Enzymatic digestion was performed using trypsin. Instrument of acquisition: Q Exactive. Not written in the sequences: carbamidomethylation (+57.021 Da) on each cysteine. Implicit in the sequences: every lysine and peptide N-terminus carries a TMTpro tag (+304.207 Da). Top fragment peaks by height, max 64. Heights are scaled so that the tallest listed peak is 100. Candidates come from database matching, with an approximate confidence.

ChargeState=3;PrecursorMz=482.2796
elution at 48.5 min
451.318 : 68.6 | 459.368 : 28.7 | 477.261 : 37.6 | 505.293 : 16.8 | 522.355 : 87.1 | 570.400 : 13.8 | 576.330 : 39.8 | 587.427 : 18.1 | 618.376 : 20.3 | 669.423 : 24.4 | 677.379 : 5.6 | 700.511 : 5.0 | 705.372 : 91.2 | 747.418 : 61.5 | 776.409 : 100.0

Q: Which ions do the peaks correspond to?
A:
mz,ion
451.318,y1
522.355,y2
669.423,y3
477.261,b2
576.330,b3
705.372,b4
776.409,b5
677.379,a4

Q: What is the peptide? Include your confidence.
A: GDVEAFAK [secure]

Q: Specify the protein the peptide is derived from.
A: Proteasomal ubiquitin receptor ADRM1 (ADRM1, Q16186), residues 372 to 379.